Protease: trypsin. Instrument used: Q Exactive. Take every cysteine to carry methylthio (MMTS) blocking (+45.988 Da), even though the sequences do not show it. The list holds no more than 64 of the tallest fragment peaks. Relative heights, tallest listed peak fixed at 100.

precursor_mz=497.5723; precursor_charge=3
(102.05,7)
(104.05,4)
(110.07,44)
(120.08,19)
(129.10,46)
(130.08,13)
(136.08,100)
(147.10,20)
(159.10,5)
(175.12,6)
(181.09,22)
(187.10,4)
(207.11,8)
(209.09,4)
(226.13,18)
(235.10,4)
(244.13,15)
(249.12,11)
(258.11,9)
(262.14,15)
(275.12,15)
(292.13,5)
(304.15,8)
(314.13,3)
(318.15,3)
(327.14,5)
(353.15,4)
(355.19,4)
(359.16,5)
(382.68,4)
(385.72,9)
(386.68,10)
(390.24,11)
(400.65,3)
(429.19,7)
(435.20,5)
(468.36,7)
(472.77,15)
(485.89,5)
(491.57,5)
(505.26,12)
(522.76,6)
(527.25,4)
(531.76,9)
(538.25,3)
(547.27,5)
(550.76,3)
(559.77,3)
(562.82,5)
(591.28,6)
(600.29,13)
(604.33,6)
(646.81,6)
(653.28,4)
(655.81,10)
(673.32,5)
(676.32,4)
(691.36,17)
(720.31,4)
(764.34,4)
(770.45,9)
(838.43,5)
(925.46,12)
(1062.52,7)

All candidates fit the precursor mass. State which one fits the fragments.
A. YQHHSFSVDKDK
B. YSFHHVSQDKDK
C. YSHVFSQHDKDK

A, YQHHSFSVDKDK.

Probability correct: 0.99
Peak assignments:
262.14	y2
390.24	y3
505.26	y4
604.33	y5
691.36	y6
838.43	y7
925.46	y8
1062.52	y9
531.76	y9^2+
600.29	y10^2+
292.13	b2
429.19	b3
653.28	b5
327.14	b5^2+
129.10	y1-H2O
130.08	y1-NH3
522.76	y9-H2O^2+
591.28	y10-H2O^2+
655.81	y11-NH3^2+
491.57	prec-H2O^3+
359.16	internal DKD
110.07	immonium H
120.08	immonium F
136.08	immonium Y